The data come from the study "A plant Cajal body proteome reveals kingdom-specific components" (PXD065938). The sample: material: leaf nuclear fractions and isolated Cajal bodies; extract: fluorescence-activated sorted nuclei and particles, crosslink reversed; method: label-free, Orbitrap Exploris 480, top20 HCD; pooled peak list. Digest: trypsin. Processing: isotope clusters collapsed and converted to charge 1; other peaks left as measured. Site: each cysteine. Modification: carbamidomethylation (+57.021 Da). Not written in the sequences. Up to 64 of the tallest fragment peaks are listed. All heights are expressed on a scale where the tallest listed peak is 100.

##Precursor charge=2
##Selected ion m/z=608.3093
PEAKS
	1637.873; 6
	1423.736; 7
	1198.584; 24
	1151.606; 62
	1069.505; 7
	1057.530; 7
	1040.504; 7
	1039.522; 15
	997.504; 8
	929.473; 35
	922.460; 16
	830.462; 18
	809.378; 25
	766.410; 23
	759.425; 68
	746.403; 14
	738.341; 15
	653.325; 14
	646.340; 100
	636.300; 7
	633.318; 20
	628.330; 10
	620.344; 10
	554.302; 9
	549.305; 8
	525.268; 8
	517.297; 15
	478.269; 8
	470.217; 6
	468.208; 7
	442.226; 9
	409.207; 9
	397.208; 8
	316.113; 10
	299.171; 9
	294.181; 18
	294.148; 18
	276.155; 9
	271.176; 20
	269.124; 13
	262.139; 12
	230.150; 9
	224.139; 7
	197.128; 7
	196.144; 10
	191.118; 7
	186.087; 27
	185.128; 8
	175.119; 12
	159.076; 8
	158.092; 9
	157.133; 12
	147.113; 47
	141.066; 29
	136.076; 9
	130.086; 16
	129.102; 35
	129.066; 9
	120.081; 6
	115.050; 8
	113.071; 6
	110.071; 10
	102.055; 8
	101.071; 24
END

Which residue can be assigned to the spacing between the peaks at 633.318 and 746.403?
Spacing 113.085 -> leucine or isoleucine (L/I), residue mass 113.084.

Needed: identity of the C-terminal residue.
K (lysine).

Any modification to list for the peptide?
Modifications to report: none.

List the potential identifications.
AFNHISGNIDK, strong

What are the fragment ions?
immonium H at 110.071; immonium F at 120.081; y1-H2O at 129.102; y1-NH3 at 130.086; y1 at 147.113; a2 at 191.118; y2 at 262.139; b4 at 470.217; y6 at 633.318; y7 at 746.403; y9 at 997.504; b10 at 1069.505
Further peaks fit a co-eluting peptide: GTQYLQQSYK/2 at m/z 608.30, with b2 at 159.076; y3 at 397.208; y4 at 525.268; y5 at 653.325; y6 at 766.410; y7 at 929.473; y8 at 1057.530